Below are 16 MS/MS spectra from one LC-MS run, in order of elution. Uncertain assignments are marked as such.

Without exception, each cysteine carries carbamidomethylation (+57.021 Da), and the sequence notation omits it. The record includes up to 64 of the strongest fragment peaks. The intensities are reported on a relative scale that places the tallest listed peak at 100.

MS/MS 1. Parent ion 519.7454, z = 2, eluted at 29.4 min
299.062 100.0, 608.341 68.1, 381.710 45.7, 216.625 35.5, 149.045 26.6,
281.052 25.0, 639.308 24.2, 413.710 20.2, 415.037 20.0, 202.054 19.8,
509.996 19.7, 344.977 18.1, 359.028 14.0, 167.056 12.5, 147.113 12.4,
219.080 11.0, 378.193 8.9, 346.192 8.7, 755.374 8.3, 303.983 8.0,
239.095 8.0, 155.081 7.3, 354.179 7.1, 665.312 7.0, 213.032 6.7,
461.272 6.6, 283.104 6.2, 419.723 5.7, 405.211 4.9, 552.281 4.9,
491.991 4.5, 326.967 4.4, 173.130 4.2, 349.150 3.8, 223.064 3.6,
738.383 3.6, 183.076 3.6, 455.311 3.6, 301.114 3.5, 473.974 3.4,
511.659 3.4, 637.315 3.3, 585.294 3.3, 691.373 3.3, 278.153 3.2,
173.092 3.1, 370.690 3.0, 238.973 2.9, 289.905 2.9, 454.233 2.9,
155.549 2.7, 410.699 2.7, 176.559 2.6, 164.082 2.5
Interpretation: EGNVSFTER
Estimated probability: 65%
Measured neutral mass: 1037.476 Da
Peak labels:
y3: 405.211
y4: 552.281
y5: 639.308
y6: 738.383
b3: 301.114
b3-H2O: 283.104

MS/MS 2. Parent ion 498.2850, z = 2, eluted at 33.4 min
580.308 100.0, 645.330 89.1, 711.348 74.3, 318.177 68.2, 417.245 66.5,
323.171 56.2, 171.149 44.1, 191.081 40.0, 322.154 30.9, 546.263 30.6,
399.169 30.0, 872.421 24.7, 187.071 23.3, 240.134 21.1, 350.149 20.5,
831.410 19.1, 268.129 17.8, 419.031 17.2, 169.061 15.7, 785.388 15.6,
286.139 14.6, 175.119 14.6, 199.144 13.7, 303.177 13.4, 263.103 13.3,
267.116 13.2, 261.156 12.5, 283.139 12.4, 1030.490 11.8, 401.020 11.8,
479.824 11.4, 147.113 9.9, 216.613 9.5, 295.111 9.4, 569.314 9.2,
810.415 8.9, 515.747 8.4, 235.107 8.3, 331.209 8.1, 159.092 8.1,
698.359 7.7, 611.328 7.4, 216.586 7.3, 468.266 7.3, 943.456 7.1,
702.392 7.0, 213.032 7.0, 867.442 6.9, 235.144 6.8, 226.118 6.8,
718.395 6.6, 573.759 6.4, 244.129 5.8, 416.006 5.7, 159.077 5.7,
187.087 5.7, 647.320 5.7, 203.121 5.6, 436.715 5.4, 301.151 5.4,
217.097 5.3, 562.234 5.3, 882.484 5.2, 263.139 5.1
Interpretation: ISALIHADR
Estimated probability: 25%
Measured neutral mass: 994.555 Da
Peak labels:
y1: 175.119
y5: 611.328
y8: 882.484
Further peaks fit a co-eluting peptide: EGVMYVGNK, 2+, precursor 498.74. Ions: y1 147.113, b2 187.071, y2 261.156, b3 286.139, y3 318.177, y4 417.245, y5 580.308, y6 711.348, y7 810.415, y8 867.442

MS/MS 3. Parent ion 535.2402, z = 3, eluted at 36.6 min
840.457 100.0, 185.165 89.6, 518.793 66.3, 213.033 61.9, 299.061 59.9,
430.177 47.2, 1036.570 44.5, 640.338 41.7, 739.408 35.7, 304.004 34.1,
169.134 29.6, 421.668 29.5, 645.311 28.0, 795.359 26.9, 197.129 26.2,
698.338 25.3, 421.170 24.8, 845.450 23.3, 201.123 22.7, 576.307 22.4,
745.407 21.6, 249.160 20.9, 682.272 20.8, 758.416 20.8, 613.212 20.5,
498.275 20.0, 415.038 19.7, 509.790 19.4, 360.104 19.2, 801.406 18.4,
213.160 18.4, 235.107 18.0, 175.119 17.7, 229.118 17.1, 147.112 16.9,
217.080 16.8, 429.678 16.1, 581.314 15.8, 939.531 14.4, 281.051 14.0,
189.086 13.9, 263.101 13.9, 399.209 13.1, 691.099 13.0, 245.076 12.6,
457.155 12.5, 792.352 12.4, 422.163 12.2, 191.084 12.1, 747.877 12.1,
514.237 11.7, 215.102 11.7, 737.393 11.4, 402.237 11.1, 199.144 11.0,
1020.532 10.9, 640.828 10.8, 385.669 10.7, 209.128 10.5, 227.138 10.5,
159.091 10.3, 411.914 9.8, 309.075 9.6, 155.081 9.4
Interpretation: unassigned
Measured neutral mass: 1602.699 Da

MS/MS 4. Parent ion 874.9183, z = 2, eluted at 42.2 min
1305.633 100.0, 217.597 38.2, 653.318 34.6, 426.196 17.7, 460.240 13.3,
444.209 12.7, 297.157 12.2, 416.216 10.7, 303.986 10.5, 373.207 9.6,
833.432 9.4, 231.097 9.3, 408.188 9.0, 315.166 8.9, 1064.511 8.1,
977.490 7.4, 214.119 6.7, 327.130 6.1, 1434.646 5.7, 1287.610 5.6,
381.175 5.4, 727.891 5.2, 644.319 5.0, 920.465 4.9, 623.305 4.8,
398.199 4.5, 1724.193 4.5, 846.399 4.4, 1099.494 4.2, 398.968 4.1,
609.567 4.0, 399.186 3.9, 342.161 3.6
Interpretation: no reliable match
Measured neutral mass: 1747.822 Da

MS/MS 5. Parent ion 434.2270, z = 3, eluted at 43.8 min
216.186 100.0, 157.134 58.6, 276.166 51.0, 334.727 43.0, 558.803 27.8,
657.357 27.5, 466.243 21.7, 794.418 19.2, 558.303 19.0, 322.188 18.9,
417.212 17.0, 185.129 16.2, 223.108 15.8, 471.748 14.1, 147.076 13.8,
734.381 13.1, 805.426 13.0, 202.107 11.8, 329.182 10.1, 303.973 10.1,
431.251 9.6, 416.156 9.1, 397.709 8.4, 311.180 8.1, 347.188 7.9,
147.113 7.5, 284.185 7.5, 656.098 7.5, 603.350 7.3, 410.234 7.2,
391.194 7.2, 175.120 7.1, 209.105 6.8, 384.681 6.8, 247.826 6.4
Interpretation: SSLAHAMVIDTR
Estimated probability: 98%
PTMs: none
Bonds covered: 7 of 11
Measured neutral mass: 1299.659 Da
Order taken from the database: S1-A4, V8-I9
Peak labels:
y1: 175.120
y2: 276.166
y3: 391.194
y5: 603.350
y6: 734.381
y7: 805.426
y8 2+: 471.748
a2: 147.076

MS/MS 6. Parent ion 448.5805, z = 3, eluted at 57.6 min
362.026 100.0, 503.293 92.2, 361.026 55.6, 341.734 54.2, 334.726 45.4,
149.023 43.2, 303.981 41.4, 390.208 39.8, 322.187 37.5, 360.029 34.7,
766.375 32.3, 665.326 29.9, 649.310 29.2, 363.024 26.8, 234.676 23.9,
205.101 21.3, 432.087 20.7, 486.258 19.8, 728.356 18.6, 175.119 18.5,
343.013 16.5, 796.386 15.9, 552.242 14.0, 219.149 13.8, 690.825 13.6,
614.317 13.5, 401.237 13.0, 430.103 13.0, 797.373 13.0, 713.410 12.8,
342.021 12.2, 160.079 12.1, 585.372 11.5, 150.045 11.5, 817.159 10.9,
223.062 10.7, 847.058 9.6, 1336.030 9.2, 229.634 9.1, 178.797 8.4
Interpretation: KDEIQNILNTR
Estimated probability: 90%
PTMs: none
Bonds covered: 6 of 10
Measured neutral mass: 1342.720 Da
Order taken from the database: K1-I4, N9-T10
Peak labels:
y1: 175.119
y3: 390.208
y4: 503.293
b4: 486.258
b5: 614.317
b6: 728.356

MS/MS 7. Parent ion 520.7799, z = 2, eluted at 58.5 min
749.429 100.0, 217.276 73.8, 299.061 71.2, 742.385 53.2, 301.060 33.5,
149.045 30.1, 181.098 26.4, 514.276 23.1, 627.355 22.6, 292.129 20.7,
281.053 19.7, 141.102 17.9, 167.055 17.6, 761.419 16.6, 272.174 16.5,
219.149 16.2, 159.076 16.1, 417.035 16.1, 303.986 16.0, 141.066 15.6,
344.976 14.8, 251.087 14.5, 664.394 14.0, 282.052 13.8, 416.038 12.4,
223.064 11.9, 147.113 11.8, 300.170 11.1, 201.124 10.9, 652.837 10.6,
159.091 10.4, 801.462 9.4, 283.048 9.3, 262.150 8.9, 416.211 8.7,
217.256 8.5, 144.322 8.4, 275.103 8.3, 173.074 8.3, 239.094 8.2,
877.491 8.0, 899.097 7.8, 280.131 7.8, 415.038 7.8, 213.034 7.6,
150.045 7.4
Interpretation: YQGGFLISR
Estimated probability: 55%
Measured neutral mass: 1039.545 Da
Peak labels:
y2: 262.150
y7: 749.429
y8: 877.491
b2: 292.129
b2-NH3: 275.103

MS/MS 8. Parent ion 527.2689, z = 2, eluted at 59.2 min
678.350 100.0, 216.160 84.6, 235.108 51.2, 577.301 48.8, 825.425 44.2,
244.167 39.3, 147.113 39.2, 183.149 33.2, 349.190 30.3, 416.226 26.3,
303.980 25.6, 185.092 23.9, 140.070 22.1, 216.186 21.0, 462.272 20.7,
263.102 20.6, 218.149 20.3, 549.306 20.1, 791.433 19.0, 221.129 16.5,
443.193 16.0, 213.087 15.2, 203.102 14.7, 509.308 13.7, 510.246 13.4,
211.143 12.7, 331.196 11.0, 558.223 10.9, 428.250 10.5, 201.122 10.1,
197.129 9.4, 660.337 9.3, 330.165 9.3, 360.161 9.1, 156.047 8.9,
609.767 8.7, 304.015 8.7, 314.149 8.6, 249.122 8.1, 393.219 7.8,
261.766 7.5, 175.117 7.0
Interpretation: DFIEGVM[Oxidation]VK
Estimated probability: 85%
PTMs: oxidation on M7
Bonds covered: 5 of 8
Measured neutral mass: 1052.523 Da
Order taken from the database: D1-F2, G5-V6, M7-V8
Peak labels:
y1: 147.113
y3: 393.219
y5: 549.306
y6: 678.350
y7: 791.433
b2: 263.102
y6-H2O: 660.337
a2: 235.108

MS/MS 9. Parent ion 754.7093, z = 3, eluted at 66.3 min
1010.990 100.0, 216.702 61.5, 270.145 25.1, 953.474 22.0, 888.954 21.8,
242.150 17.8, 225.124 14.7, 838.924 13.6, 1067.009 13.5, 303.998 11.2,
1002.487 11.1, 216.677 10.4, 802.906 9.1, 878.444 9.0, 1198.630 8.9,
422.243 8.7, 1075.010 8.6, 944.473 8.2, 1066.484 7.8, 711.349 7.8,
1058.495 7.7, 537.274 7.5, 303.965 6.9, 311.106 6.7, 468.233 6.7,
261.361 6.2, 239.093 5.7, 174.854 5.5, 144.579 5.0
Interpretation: LQDETALRQEAENNLNTFR
Estimated probability: 90%
PTMs: none
Bonds covered: 7 of 18
Measured neutral mass: 2261.106 Da
Order taken from the database: T5-A6, L7-E12, N13-L15, N16-R19
Peak labels:
y4: 537.274
y7: 878.444
y13 2+: 802.906
y15 2+: 888.954
y16 2+: 953.474
y17 2+: 1010.990
y18 2+: 1075.010
b2: 242.150
y16-H2O 2+: 944.473
y17-NH3 2+: 1002.487
y18-NH3 2+: 1066.484
b2-NH3: 225.124

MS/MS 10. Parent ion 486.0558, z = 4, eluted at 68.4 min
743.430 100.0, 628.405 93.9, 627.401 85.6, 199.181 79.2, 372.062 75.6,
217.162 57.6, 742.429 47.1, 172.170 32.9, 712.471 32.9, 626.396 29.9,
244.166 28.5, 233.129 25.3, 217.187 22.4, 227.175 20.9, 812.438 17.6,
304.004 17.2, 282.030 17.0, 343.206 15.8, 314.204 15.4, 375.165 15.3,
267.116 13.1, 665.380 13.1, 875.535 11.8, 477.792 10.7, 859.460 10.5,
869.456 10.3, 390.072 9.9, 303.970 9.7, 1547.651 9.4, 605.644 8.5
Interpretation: no reliable match
Measured neutral mass: 1940.194 Da

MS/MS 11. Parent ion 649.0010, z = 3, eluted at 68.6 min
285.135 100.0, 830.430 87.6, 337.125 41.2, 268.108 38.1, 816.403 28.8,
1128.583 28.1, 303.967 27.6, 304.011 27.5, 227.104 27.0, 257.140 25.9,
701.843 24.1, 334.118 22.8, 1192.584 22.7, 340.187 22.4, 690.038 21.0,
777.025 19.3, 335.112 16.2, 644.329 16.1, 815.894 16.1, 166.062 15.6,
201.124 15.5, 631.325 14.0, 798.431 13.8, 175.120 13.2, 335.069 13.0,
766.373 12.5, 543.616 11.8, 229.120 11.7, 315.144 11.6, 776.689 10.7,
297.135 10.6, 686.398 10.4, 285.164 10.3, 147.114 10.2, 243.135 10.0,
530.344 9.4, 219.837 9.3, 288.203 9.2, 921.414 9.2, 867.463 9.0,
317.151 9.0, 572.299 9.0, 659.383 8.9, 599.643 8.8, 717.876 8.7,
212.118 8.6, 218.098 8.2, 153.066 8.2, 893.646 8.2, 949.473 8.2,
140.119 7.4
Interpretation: unknown
Measured neutral mass: 1943.981 Da

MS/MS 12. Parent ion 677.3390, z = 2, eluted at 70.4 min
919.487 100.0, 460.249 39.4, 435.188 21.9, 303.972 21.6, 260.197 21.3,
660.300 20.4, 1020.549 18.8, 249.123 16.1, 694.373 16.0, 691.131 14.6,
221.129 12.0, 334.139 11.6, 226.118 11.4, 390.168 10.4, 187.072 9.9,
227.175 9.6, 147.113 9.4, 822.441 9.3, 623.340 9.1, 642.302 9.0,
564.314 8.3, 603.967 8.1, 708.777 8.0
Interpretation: no peptide assigned
Measured neutral mass: 1352.663 Da

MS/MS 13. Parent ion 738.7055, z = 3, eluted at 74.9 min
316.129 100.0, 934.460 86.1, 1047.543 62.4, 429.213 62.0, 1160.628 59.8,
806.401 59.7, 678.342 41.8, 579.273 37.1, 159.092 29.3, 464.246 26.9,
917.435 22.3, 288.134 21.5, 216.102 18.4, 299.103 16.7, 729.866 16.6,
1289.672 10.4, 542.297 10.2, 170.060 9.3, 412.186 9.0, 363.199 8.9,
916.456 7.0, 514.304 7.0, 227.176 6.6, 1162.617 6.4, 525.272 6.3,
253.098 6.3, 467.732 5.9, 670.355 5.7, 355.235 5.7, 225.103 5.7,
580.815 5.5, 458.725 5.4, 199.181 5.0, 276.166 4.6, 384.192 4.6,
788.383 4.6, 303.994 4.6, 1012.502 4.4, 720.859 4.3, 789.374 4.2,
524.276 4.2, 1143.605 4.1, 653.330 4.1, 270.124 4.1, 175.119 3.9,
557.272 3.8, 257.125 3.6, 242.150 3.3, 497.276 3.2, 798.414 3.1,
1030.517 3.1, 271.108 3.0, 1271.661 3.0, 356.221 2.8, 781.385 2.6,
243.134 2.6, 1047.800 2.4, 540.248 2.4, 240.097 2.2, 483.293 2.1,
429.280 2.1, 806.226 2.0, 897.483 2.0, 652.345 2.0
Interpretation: not identified
Measured neutral mass: 2213.095 Da
A peptide near this m/z would explain some peaks: WELLQQVDTSTR, 2+, precursor 738.38. Ions: y1 175.119, y2 276.166, b2 316.129, y3 363.199, b3 429.213, y4 464.246, b4 542.297, y5 579.273, b5 670.355, y6 678.342, b6 798.414, y7 806.401, b7 897.483, y8 934.460, y9 1047.543, y10 1160.628, y11 1289.672

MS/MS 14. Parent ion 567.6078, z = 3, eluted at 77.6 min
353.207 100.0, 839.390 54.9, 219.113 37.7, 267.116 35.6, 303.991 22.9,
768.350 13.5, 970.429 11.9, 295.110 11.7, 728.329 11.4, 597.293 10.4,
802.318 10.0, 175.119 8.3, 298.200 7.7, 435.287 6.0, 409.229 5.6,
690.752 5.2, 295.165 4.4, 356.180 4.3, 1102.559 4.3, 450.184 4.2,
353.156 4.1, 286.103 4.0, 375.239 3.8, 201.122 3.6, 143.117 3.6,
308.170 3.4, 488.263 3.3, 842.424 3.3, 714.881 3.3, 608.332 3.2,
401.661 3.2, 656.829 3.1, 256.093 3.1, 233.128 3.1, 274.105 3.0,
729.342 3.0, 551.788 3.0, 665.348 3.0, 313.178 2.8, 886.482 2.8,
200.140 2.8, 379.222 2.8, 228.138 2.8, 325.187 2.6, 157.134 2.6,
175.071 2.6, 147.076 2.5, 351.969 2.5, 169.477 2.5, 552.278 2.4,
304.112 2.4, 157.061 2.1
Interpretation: SSEAGIESVIMGMPHR
Estimated probability: 75%
Measured neutral mass: 1699.802 Da
Peak labels:
y1: 175.119
y3: 409.229
y5: 597.293
y6: 728.329
b2: 175.071
b3: 304.112
b2-H2O: 157.061
b3-H2O: 286.103
a2: 147.076

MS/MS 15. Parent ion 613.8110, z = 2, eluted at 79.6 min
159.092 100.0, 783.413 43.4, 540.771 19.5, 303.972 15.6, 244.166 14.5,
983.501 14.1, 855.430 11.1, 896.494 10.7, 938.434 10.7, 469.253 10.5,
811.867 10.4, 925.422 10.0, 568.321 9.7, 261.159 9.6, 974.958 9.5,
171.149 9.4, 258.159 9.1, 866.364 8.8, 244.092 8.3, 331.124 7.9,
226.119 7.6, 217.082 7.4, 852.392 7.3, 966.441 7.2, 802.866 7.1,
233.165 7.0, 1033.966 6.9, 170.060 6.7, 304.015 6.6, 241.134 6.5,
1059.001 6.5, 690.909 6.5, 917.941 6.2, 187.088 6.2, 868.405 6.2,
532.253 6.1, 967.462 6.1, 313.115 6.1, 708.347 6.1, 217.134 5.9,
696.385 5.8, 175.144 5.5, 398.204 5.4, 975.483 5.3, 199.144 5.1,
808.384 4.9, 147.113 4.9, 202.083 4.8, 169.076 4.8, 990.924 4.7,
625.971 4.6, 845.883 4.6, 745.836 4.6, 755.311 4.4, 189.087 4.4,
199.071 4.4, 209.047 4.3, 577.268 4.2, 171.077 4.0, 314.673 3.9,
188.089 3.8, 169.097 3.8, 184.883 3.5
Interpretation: AGDSLSQVFFR
Estimated probability: 95%
PTMs: none
Bonds covered: 6 of 10
Measured neutral mass: 1225.607 Da
Order taken from the database: A1-D3, F9-R11
Peak labels:
y3: 469.253
y4: 568.321
y5: 696.385
y6: 783.413
y7: 896.494
b3: 244.092
b4: 331.124
y9-H2O 2+: 540.771
b4-H2O: 313.115

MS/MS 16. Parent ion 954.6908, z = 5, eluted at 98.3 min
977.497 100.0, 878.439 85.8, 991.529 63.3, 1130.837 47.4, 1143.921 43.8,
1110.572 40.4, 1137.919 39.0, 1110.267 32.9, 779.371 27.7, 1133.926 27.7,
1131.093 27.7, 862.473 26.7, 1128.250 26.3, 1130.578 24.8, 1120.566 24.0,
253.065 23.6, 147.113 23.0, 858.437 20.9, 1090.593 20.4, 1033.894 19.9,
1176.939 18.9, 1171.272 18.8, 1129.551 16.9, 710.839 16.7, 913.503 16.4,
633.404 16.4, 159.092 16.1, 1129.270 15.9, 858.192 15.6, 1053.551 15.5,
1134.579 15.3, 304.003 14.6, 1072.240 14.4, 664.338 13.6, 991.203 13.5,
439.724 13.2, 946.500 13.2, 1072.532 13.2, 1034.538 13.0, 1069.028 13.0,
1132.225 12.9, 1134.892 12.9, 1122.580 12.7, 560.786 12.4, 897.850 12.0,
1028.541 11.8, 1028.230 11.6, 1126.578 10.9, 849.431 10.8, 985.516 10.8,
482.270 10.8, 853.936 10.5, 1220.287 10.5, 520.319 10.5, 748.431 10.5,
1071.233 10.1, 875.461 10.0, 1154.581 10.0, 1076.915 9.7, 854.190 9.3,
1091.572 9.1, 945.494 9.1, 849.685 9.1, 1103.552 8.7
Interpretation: unknown
Measured neutral mass: 4768.418 Da

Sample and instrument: The sample analysed here came from Danio rerio. Conditions of this sample: material: photoreceptor outer segments (retina); genotype: bbs1 knockout; time: adult, 5 months; extract: sucrose gradient enriched outer segments. Digest: trypsin. The instrument was Q Exactive HF, and the fragmentation method was HCD.